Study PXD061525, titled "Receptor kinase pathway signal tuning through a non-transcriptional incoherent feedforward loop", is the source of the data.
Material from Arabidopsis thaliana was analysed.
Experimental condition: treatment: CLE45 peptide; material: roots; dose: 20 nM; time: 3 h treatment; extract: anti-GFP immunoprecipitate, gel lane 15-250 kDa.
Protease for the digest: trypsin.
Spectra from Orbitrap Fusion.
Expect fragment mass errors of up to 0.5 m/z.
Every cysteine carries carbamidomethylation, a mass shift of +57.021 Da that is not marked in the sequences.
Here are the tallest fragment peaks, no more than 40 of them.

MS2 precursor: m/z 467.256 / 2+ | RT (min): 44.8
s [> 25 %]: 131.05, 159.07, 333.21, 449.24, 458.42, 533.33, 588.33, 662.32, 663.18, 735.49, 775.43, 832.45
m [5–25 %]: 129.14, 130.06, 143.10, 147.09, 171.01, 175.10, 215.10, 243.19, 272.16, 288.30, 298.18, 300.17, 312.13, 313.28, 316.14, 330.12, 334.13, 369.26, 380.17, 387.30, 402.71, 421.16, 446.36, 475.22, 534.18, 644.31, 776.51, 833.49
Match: TGLESIWK, 99%
Mods: none; Formula: C43H68N10O13; Theoretical neutral mass: 932.4967 Da; Share of listed intensity explained: 54%; Backbone bonds with an ion: 7 of 7; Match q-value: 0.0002; Precursor neutral mass: 932.497 Da; Residues whose order the peaks leave open: none
Explained peaks: y1-H2O (129.14) | a2 (131.05) | y1 (147.09) | b3 (272.16) | y2-NH3 (316.14) | y2 (333.21) | y3 (446.36) | prec-H2O++ (458.42) | y4 (533.33) | y4 iso1 (534.18) | y5-H2O (644.31) | y5 (662.32) | y5 iso1 (663.18) | y6 (775.43) | y6 iso1 (776.51) | y7 (832.45) | y7 iso1 (833.49)